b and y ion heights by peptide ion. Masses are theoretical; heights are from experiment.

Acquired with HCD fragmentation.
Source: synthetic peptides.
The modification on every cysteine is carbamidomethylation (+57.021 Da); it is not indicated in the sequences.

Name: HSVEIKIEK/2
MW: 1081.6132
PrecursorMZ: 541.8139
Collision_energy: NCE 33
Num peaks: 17
147.1128 100 y(1)
225.0982 83 b(2)
276.1554 37 y(2)
324.1666 17 b(3)
389.2395 25 y(3)
404.2398 7 b(7)++
453.2092 40 b(4)
468.7611 17 b(8)++
517.3344 23 y(4)
566.2933 60 b(5)
630.4185 17 y(5)
694.3882 23 b(6)
759.4611 17 y(6)
807.4723 8 b(7)
858.5295 40 y(7)
936.5149 18 b(8)
945.5615 77 y(8)

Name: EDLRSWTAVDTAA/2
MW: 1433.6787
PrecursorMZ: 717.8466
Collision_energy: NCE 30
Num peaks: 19
161.0921 43 y(2)
245.0768 7 b(2)
262.1397 16 y(3)
358.1609 2 b(3)
377.1667 9 y(4)
444.7141 8 b(7)++
476.2351 4 y(5)
480.2327 33 b(8)++
514.2620 10 b(4)
529.7669 15 b(9)++
587.2804 14 b(10)++
601.2940 6 b(5)
637.8042 28 b(11)++
787.3734 19 b(6)
888.4210 29 b(7)
959.4581 100 b(8)
1058.5265 65 b(9)
1173.5535 48 b(10)
1274.6012 12 b(11)

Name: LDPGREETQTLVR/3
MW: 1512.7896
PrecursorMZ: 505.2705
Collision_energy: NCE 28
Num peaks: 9
175.1190 2 y(1)
229.1183 12 b(2)
274.1874 1 y(2)
387.2714 2 y(3)
488.3191 6 y(4)
594.8202 5 y(10)++
616.3777 1 y(5)
643.3466 100 y(11)++
700.8600 5 y(12)++

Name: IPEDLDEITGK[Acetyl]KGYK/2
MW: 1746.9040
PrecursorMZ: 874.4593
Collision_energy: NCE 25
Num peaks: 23
147.1128 2 y(1)
211.1441 2 b(2)
367.1976 9 y(3)
455.2137 6 b(4)
495.2926 5 y(4)
568.2977 2 b(5)
647.3561 3 y(11)++
683.3246 9 b(6)
704.8696 2 y(12)++
722.4196 7 y(6)
769.3909 6 y(13)++
801.4065 3 b(14)++
812.3672 7 b(7)
817.9172 100 y(14)++
823.4672 12 y(7)
925.4513 3 b(8)
936.5513 5 y(8)
1065.5939 10 y(9)
1180.6208 10 y(10)
1253.6260 2 b(11)
1293.7048 7 y(11)
1408.7318 3 y(12)
1601.8058 2 b(14)

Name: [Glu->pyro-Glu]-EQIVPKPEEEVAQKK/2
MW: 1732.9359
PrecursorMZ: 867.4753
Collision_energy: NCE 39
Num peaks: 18
147.1128 11 y(1)
240.0979 100 b(2)
275.2078 26 y(2)
353.1819 87 b(3)
403.2664 8 y(3)
452.2504 9 b(4)
474.3035 23 y(4)
529.2798 7 y(9)++
573.3719 11 y(5)
581.2930 6 b(10)++
593.3273 7 y(10)++
702.4145 5 y(6)
831.4570 9 y(7)
960.4996 4 y(8)
1057.5524 60 y(9)
1161.5786 4 b(10)
1185.6473 6 y(10)
1282.7002 28 y(11)

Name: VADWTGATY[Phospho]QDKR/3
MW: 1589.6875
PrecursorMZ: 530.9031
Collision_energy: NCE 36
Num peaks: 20
171.1128 39 b(2)
175.1190 38 y(1)
286.1397 23 b(3)
303.2139 98 y(2)
395.1682 8 y(5)++
418.2408 12 y(3)
445.6920 32 y(6)++
472.2191 3 b(4)
481.2106 25 y(7)++
509.7213 44 y(8)++
546.2994 18 y(4)
560.2452 48 y(9)++
653.2848 14 y(10)++
710.7983 7 y(11)++
746.3168 17 y(12)++
789.3291 34 y(5)
890.3768 51 y(6)
961.4139 30 y(7)
1018.4354 100 y(8)
1119.4830 52 y(9)

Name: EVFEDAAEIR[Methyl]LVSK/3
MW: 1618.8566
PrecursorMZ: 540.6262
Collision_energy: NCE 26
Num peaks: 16
147.1128 1 y(1)
229.1183 9 b(2)
234.1448 5 y(2)
365.2527 3 y(6)++
429.7740 3 y(7)++
465.2926 7 y(8)++
500.8111 21 y(9)++
558.3246 75 y(10)++
616.4141 1 y(5)
622.8459 71 y(11)++
696.3801 100 y(12)++
729.4981 2 y(6)
745.9143 2 y(13)++
858.5407 1 y(7)
929.5778 1 y(8)
1115.6418 1 y(10)

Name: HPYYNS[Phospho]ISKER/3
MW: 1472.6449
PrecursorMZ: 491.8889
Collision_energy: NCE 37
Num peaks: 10
175.1190 36 y(1)
235.1190 32 b(2)
260.1479 5 y(4)++
304.1616 15 y(2)
398.1823 11 b(3)
432.2565 17 y(3)
519.2885 100 y(4)
561.2456 8 b(4)
632.3726 9 y(5)
675.2885 9 b(5)

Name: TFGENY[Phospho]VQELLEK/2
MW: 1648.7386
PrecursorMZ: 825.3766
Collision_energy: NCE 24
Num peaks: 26
147.1128 9 y(1)
249.1234 32 b(2)
276.1554 19 y(2)
306.1448 11 b(3)
389.2395 25 y(3)
435.1874 13 b(4)
502.3235 15 y(4)
549.2303 4 b(5)
608.2865 15 y(9)++
631.3661 16 y(5)
672.8078 7 y(10)++
701.3185 100 y(11)++
759.4247 26 y(6)
774.8527 29 y(12)++
792.2600 9 b(6)
858.4931 29 y(7)
891.3284 7 b(7)
1019.3870 4 b(8)
1101.5228 14 y(8)
1148.4296 5 b(9)
1215.5657 29 y(9)
1261.5137 7 b(10)
1344.6083 3 y(10)
1374.5978 5 b(11)
1401.6298 46 y(11)
1503.6403 2 b(12)

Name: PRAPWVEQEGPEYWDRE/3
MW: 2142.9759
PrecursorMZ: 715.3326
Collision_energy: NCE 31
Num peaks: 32
148.0604 16 y(1)
254.1611 16 b(2)
304.1616 32 y(2)
304.6688 19 b(5)++
325.1983 14 b(3)
354.2030 14 b(6)++
384.6692 3 y(5)++
418.7243 32 b(7)++
419.1885 32 y(3)
422.2510 2 b(4)
482.7536 23 b(8)++
497.7169 54 y(7)++
526.2276 15 y(8)++
547.2749 12 b(9)++
575.7856 12 b(10)++
605.2678 69 y(4)
608.3303 85 b(5)
624.3120 2 b(11)++
654.7782 2 y(10)++
688.8333 5 b(12)++
707.3987 100 b(6)
768.3311 73 y(5)
836.4413 73 b(7)
897.3737 27 y(6)
964.4999 38 b(8)
994.4265 73 y(7)
1051.4480 88 y(8)
1093.5425 27 b(9)
1150.5640 28 b(10)
1180.4906 37 y(9)
1308.5491 13 y(10)
1437.5917 9 y(11)